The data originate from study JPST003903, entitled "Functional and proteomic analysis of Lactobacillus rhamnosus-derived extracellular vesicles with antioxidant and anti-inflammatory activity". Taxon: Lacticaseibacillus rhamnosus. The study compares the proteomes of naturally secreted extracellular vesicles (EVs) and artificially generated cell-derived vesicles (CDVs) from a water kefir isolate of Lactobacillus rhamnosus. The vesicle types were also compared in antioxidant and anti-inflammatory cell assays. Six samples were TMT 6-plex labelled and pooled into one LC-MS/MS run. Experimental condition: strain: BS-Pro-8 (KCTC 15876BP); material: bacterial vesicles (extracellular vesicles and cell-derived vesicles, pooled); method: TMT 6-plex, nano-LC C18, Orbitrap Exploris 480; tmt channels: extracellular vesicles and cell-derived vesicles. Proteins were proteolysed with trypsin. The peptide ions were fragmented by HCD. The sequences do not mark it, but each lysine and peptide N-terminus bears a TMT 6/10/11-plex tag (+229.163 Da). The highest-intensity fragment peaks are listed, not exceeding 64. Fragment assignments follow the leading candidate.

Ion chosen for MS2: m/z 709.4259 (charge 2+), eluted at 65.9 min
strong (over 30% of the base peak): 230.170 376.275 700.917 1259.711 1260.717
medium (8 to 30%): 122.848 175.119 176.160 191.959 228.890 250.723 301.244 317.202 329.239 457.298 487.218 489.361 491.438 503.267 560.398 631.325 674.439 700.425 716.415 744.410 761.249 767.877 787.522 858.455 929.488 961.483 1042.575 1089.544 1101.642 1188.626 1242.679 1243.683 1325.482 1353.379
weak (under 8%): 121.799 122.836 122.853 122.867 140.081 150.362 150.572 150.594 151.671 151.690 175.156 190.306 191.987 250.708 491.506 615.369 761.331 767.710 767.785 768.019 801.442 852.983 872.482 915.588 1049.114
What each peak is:
230.170	whole tag
317.202	b1
376.275	y1
489.361	y2
503.267	b3
560.398	y3
631.325	b4
674.439	y4
700.425	precursor-H2O^2
700.917	precursor-NH3^2
716.415	a5
744.410	b5
787.522	y5
858.455	b6
915.588	y6
929.488	b7
1042.575	b8
1101.642	y8
Candidate sequences:
* SGEQLNAIK, 99%
Modifications: only the fixed ones | Chemical formula: C56[13C]8H110N14[15N]2O19 | Matched intensity: 40%